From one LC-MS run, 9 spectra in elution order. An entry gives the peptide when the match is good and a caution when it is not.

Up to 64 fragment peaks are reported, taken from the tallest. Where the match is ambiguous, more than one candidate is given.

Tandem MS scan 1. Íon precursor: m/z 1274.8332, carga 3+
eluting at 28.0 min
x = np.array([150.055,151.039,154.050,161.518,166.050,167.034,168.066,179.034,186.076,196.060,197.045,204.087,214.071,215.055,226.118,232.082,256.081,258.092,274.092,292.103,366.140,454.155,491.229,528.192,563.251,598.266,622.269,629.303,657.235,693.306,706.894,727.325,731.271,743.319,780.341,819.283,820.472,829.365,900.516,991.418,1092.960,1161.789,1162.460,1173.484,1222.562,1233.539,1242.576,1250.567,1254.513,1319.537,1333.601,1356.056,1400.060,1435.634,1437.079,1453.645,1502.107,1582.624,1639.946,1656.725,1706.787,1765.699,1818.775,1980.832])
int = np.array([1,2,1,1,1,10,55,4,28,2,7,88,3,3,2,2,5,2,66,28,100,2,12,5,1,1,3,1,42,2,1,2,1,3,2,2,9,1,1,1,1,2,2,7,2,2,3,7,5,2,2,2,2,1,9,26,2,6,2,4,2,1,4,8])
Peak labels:
ion	m/z
y4	491.229
y5 +M	622.269
y6 +A	693.306
y7 +S	780.341
b6	629.303
b7-17	743.319
ox HexNAc-2H2O	168.066
ox HexNAc-H2O	186.076
ox HexNAc	204.087
ox NeuAc-H2O	274.092
ox NeuAc	292.103
ox HexHexNAc	366.140
ox Hex2HexNAc	528.192
ox HexHexNAcNeuAc	657.235
Y1^2	727.325
Y0	1250.567
Y1	1453.645
Y2	1656.725
Y3	1818.775
Y4	1980.832
Leading candidate: LGN(+2569.90)WSAMPSC(+57.02)K as its M+2 isotope
Confidence: fairly high, 90%

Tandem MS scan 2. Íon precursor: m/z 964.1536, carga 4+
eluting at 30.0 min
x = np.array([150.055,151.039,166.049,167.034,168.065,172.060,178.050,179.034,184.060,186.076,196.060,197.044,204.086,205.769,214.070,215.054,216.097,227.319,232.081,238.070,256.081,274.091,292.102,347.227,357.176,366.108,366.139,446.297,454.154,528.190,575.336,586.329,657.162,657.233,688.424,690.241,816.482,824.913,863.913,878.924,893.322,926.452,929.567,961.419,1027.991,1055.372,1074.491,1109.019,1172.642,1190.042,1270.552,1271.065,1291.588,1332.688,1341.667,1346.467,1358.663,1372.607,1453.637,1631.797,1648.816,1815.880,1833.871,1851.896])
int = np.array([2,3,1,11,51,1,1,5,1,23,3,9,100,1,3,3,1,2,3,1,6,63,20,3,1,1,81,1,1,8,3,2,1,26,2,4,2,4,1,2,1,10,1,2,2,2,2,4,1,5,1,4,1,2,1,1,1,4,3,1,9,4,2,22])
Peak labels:
ion	m/z
y3 +TVK	347.227
y4 +V	446.297
y5 +E	575.336
y6 +I	688.424
y7 +Q	816.482
y8 +L	929.567
y10 +QD	1172.642
y11 +C(+57.02)	1332.688
b2 +NT	216.097
b8	961.419
b9 +I	1074.491
ox HexNAc-2H2O	168.065
ox HexNAc-H2O	186.076
ox HexNAc	204.086
ox NeuAc-H2O	274.091
ox NeuAc	292.102
ox HexHexNAc	366.139
ox Hex2HexNAc	528.190
ox HexHexNAcNeuAc	657.233
Y0^2	824.913
Y1^2	926.452
Y2^2	1027.991
Y3^2	1109.019
Y4^2	1190.042
Y5^2	1271.065
Y0	1648.816
Y1	1851.896
int QDL	357.176
Leading candidate: N(+2204.77)TTC(+57.02)QDLQIEVTVK
Confidence: fairly high, 90%

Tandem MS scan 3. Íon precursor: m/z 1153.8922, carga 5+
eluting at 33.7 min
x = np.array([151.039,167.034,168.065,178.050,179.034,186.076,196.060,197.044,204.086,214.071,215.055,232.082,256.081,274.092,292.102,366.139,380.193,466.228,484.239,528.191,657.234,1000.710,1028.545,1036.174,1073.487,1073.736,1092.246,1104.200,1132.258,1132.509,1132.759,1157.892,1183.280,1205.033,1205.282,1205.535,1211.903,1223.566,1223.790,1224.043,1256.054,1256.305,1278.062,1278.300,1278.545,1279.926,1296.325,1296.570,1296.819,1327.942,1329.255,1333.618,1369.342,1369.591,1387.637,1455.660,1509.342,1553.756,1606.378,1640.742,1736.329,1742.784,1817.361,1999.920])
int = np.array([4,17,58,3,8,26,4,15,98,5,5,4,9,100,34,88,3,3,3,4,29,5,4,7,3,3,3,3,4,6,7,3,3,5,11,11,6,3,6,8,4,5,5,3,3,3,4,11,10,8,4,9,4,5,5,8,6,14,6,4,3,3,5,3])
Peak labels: nothing assigned
Leading candidate: unknown

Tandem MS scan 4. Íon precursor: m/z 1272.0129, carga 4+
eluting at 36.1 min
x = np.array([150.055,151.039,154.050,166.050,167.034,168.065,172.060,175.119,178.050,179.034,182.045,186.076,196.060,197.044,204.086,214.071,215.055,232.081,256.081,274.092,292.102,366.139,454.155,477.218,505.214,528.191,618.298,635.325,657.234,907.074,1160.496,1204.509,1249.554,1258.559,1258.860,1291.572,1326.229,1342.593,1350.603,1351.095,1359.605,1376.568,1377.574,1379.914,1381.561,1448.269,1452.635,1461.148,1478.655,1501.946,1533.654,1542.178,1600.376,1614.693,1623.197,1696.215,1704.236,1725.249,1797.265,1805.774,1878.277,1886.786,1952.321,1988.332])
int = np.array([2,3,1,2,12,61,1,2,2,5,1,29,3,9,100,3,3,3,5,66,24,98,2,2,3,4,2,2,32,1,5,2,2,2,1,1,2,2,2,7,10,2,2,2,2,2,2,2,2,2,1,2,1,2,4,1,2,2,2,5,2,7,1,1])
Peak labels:
ion	m/z
y1 +R	175.119
y9	1160.496
y11 +TD	1376.568
b5	635.325
b4-17	505.214
b5-17	618.298
ox HexNAc-2H2O	168.065
ox HexNAc-H2O	186.076
ox HexNAc	204.086
ox NeuAc-H2O	274.092
ox NeuAc	292.102
ox HexHexNAc	366.139
ox Hex2HexNAc	528.191
ox HexHexNAcNeuAc	657.234
Y1^2	1359.605
Y2^2	1461.148
Y3^2	1542.178
Y4^2	1623.197
Y5^2	1704.236
y11+i	1377.574
Leading candidate: QQQHLFGSNVTDC(+57.02)SGNFC(+57.02)LFR + an N-glycan of composition HexNAc5Hex6NeuAc2 (+2569.905 Da) (site open)
Confidence: fairly high, 90%

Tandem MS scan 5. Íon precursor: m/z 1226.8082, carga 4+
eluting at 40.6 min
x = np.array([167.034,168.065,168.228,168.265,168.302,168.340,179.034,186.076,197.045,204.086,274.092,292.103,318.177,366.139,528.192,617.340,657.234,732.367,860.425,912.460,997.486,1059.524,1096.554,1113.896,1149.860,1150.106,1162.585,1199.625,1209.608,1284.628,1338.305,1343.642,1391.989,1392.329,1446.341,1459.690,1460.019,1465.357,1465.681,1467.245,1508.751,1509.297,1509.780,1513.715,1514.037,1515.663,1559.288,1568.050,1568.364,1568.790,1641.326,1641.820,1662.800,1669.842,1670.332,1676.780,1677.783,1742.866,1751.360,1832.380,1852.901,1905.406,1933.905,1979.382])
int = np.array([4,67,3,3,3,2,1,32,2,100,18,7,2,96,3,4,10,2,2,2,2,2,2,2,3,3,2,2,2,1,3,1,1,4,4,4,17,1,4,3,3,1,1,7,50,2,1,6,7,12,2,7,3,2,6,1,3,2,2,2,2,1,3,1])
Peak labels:
ion	m/z
y3 +NGK	318.177
y5 +WL	617.340
y6 +D	732.367
y7 +Q	860.425
y8 +H	997.486
y9 +V	1096.554
ox HexNAc-2H2O	168.065
ox HexNAc-H2O	186.076
ox HexNAc	204.086
ox HexHexNAc	366.139
ox Hex2HexNAc	528.192
Y1+Fuc^2	1641.326
Y2^2	1669.842
Y2+Fuc^2	1742.866
Y1+Fuc^2+i	1641.820
Y2^2+i	1670.332
Leading candidate: EEQFNSTFRVVSVLTVVHQDWLNGK carrying about 1972 Da of N-glycan of unsettled composition
Confidence: fairly high, 90%

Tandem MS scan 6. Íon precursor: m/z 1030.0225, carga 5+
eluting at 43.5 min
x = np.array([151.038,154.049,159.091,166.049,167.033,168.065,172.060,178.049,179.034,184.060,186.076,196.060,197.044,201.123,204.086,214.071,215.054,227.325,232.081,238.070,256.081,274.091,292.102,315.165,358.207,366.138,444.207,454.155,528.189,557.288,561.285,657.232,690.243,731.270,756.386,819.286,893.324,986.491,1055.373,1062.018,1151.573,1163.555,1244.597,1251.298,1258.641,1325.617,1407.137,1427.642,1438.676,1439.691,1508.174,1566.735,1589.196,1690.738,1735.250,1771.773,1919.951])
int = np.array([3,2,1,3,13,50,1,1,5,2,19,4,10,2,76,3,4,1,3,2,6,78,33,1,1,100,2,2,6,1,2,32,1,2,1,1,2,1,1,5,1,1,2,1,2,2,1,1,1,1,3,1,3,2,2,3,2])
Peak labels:
ion	m/z
y3 +PNK	358.207
b3 +SVQ	315.165
b4 +E	444.207
b5 +I	557.288
b7 +QA	756.386
b10 +TFF	1151.573
b9-18	986.491
ox HexNAc-2H2O	168.065
ox HexNAc-H2O	186.076
ox HexNAc	204.086
ox NeuAc-H2O	274.091
ox NeuAc	292.102
ox HexHexNAc	366.138
ox Hex2HexNAc	528.189
ox HexHexNAcNeuAc	657.232
Y1^2	1062.018
Y2^2	1163.555
Y4^2	1325.617
Y0	1919.951
Leading candidate: SVQEIQATFFYFTPN(+3226.13)K
Confidence: fairly high, 90%

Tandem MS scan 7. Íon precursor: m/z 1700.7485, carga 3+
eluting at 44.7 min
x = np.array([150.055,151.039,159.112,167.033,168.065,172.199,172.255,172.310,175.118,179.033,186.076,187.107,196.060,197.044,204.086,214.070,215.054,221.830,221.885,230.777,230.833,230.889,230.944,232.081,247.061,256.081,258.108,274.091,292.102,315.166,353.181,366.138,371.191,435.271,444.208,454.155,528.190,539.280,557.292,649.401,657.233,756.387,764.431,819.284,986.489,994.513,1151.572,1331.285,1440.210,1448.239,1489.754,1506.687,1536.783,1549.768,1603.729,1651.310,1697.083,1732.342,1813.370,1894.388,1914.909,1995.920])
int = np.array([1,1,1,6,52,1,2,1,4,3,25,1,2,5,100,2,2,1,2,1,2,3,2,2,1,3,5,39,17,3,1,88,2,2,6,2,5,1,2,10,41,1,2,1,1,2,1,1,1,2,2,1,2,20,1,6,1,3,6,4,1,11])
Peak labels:
ion	m/z
y1 +R	175.118
y3 +FL	435.271
y5 +TI	649.401
y6 +D	764.431
y8 +TE	994.513
b2 +SV	187.107
b3 +Q	315.166
b4 +E	444.208
b5 +I	557.292
b7 +QA	756.387
b10 +TFF	1151.572
b5-18	539.280
b9-18	986.489
a2	159.112
ox HexNAc-2H2O	168.065
ox HexNAc-H2O	186.076
ox HexNAc	204.086
ox NeuAc-H2O	274.091
ox NeuAc	292.102
ox HexHexNAc	366.138
ox Hex2HexNAc	528.190
ox HexHexNAcNeuAc	657.233
Y0^2	1448.239
Y1^2	1549.768
Y2^2	1651.310
Y3^2	1732.342
Y4^2	1813.370
Y5^2	1894.388
int QE	258.108
int QEI-18	353.181
int QEI	371.191
Leading candidate: SVQEIQATFFYFTPN(+2204.77)KTEDTIFLR
Confidence: fairly high, 90%

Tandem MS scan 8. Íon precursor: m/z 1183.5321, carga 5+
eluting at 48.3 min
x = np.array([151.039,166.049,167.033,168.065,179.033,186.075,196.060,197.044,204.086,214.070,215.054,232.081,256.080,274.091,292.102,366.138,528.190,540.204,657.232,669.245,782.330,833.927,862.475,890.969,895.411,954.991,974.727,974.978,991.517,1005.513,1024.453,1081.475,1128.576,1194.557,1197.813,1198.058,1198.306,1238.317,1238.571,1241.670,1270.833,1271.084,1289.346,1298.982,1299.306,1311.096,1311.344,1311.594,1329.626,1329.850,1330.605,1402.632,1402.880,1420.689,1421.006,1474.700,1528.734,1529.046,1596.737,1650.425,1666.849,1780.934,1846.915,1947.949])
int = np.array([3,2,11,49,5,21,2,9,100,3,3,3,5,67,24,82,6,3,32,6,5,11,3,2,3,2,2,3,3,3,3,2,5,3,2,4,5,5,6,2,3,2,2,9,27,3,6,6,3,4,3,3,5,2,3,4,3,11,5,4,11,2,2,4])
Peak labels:
ion	m/z
y7	862.475
y8 +E	991.517
y9 +H	1128.576
y10 +I	1241.670
y14	1666.849
y14^2	833.927
y16^2 +EI	954.991
y17^2 +T	1005.513
b5	540.204
b6 +E	669.245
b7 +I	782.330
b8 +L	895.411
b9 +E	1024.453
b10 +G	1081.475
b11 +L	1194.557
ox HexNAc-2H2O	168.065
ox HexNAc-H2O	186.075
ox HexNAc	204.086
ox NeuAc-H2O	274.091
ox NeuAc	292.102
ox HexHexNAc	366.138
ox Hex2HexNAc	528.190
ox HexHexNAcNeuAc	657.232
Y3^3	1420.689
Y4^3	1474.700
Y1^2	1947.949
Leading candidate: ADTHDEILEGLNFNLTEIPEAQIHEGFQELLR with an N-glycan of about 2222 Da, composition not settled
Confidence: fairly high, 90%

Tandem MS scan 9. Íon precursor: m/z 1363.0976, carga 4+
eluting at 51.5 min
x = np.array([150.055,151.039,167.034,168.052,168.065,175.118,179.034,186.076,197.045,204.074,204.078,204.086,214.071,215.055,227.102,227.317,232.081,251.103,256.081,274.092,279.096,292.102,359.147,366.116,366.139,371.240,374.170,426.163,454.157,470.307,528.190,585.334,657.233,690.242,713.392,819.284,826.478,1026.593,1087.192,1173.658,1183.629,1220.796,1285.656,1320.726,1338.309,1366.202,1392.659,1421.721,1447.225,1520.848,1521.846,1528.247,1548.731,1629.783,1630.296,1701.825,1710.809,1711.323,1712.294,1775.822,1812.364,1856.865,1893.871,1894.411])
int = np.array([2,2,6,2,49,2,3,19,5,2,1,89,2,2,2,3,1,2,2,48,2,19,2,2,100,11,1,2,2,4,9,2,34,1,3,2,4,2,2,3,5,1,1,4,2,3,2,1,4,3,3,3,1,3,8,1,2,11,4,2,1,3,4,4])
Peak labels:
ion	m/z
y1 +R	175.118
y3 +PV	371.240
y4 +V	470.307
y5 +D	585.334
y6 +Q	713.392
y7 +L	826.478
y9 +TV	1026.593
y10 +F	1173.658
y11 +F	1320.726
y13 +SL	1520.848
ox HexNAc-2H2O	168.065
ox HexNAc-H2O	186.076
ox HexNAc	204.086
ox NeuAc-H2O	274.092
ox NeuAc	292.102
ox HexHexNAc	366.139
ox Hex2HexNAc	528.190
ox HexHexNAcNeuAc	657.233
Y1^2	1183.629
Y3^2	1366.202
Y4^2	1447.225
Y5^2	1528.247
y13+i	1521.846
Leading candidate: VSNQTLSLFFTVLQDVPVR plus an N-glycan near 3285 Da; its composition is open, taking the precursor as the M+1 isotope peak
Confidence: fairly high, 90%

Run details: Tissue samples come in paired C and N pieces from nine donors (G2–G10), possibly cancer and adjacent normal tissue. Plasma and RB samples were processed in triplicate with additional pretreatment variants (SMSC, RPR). Sample details: material: plasma. The enzyme used for digestion was trypsin. The technique used to fragment the peptides was HCD.